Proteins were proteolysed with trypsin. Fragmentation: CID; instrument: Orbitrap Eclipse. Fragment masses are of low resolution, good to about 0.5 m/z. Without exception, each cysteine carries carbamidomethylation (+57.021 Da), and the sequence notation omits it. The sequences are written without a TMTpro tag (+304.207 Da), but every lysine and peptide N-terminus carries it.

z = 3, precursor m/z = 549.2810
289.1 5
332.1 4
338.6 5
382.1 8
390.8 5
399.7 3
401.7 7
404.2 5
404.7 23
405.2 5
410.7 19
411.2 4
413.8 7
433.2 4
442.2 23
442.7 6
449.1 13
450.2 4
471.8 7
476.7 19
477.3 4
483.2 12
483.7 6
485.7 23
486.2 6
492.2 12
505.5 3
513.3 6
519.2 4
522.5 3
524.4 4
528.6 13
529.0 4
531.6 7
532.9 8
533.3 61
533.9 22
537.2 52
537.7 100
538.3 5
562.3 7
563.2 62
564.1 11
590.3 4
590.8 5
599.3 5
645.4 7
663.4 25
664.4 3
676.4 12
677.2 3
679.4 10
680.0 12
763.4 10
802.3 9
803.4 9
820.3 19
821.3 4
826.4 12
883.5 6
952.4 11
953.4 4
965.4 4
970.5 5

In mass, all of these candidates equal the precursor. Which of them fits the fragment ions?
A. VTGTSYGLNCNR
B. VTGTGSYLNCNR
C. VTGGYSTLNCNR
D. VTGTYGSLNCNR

VTGTYGSLNCNR, labeled D. Number of matched b and y ions: 11 for A, 11 for B, 9 for C and 17 for D.

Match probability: 99%
What each peak is: y2+ = 289.1, b1+ = 404.2, y7++ = 410.7, b6++ = 442.2, y3+ = 449.1, y3+ isotope = 450.2, b7-H2O++ = 476.7, y8-H2O++ = 483.2, b7++ = 485.7, y8++ = 492.2, b8-H2O++ = 533.3, b3+ = 562.3, y4+ = 563.2, y4+ isotope = 564.1, b9++ = 599.3, b4-H2O+ = 645.4, b4+ = 663.4, b4+ isotope = 664.4, y5+ = 676.4, y5+ isotope = 677.2, b10++ = 679.4, y6+ = 763.4, y7-H2O+ = 802.3, y7+ = 820.3, y7+ isotope = 821.3, b5+ = 826.4, b6+ = 883.5, b7-H2O+ = 952.4, b7-H2O+ isotope = 953.4, y8-H2O+ = 965.4, b7+ = 970.5